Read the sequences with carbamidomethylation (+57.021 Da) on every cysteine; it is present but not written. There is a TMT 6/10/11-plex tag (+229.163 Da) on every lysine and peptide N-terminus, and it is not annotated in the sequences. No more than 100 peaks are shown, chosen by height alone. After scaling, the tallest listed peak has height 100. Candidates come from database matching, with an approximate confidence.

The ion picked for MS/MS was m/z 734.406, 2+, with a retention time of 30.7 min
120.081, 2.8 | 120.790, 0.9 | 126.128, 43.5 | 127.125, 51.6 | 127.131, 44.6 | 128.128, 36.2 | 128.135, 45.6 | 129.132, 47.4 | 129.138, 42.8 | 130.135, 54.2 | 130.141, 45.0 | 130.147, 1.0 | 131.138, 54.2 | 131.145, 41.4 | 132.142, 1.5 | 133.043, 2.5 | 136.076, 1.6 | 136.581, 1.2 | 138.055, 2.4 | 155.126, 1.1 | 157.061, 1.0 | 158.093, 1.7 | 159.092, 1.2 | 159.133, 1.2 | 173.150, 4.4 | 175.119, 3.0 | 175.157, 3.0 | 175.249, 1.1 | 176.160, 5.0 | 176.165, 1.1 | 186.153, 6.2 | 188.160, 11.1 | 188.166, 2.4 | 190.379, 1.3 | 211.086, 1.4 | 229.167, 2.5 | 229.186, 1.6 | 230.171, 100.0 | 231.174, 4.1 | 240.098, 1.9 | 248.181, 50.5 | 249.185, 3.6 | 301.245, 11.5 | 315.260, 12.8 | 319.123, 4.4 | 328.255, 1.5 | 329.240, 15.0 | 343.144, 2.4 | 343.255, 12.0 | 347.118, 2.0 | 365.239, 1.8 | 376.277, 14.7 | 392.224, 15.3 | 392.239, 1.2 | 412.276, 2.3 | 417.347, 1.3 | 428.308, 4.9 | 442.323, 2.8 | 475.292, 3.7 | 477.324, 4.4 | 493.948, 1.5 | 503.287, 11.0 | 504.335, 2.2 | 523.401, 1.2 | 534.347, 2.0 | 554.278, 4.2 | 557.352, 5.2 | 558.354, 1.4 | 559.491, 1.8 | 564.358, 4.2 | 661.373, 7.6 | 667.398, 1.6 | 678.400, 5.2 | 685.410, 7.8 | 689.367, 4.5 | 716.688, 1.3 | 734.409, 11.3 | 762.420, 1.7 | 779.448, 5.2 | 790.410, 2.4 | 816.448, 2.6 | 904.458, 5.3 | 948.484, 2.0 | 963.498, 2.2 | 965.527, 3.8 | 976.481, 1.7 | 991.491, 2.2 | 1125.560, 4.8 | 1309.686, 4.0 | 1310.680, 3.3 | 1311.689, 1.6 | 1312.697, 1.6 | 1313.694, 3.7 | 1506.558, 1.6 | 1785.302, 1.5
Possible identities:
- ICWTNSTK 0.99
Mods: only the fixed ones
Molecular formula: C59[13C]8H108N14[15N]2O18S
Share of listed intensity explained: 76%
Bond coverage: 7 of 7
Protein match: Amine oxidase [flavin-containing] B (Maob, P19643)
Position in protein: 155-162
Observed mass: 1466.797 Da
Order not shown by the fragments: none
Fragment ions:
reporter 126.128
reporter 127.125
reporter 127.131
reporter 128.128
reporter 128.135
reporter 129.132
reporter 129.138
reporter 130.135
reporter 130.141
reporter 130.147
reporter 131.138
reporter 131.145
reporter+i 132.142
Imm-C(cam) 133.043
Imm-W 159.092
whole tag 230.171
whole tag+i 231.174
a1 315.260
b1 343.255
y1 376.277
a2 475.292
y2 477.324
b2 503.287
y7-18^2 554.278
y3 564.358
a3 661.373
y4 678.400
b3 689.367
prec^2 734.409
y5-17 762.420
y5 779.448
b4 790.410
b5 904.458
a6 963.498
y6 965.527
b6 991.491
y7 1125.560

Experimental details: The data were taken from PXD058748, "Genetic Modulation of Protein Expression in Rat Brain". Biological source: Rattus norvegicus. Sample details: material: whole brain. Digestion protease: trypsin. The peptide ions were fragmented by HCD; the mass spectrometer was Orbitrap Fusion.